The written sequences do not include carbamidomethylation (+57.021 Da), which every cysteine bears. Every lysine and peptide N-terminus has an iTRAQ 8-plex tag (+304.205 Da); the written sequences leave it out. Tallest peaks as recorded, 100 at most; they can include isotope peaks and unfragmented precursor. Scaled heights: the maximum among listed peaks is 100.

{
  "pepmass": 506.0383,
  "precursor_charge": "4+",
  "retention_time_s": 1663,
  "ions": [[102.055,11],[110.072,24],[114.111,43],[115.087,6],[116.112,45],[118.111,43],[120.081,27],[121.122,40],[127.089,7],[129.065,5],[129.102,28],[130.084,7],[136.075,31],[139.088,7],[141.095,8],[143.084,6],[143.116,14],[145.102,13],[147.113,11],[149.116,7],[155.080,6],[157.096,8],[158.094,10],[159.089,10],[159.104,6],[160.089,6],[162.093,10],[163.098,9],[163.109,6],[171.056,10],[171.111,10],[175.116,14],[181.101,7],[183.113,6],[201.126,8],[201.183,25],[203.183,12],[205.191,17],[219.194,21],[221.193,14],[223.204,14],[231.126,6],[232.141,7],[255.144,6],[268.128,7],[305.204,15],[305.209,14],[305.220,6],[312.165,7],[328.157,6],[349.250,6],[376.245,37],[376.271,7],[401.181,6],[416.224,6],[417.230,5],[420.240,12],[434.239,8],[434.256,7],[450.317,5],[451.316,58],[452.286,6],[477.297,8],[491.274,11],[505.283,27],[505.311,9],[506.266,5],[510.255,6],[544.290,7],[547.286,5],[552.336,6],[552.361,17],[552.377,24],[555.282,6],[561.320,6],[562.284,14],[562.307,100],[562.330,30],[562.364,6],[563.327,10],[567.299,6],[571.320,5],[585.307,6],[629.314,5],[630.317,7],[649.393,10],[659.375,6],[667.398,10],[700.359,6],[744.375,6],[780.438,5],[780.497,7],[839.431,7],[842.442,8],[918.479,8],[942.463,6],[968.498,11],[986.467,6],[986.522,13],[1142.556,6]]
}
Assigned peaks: 451.316 is y1 +K; 552.361 is y2 +T; 667.398 is y3 +D; 376.245 is b1 +A; 562.307 is b3 +EG; 659.375 is b4 +P; 986.522 is b7 +PTE; 649.393 is y3-H2O; 544.290 is b3-H2O; 968.498 is b7-H2O; 477.297 is a2; 102.055 is E immonium; 305.209 is whole tag; 114.111 is tag reporter; 116.112 is tag reporter; 118.111 is tag reporter; 121.122 is tag reporter
Candidate: AEGPPTEVGVLDTK, confident
Calculated mass: 2020.1302 Da; Share of listed intensity explained: 37%; Bond coverage: 7 of 13; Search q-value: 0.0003; Protein: Gelsolin-like domain-containing protein (SVIL, A0ABI7ZHG3); Position in protein: 558-571; Taxon: Felis catus; Neutral mass: 2020.124 Da

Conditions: Organism of origin: Felis catus. The sample: time: 7 days post-infection. The sample was digested using trypsin. Instrument | TripleTOF 5600.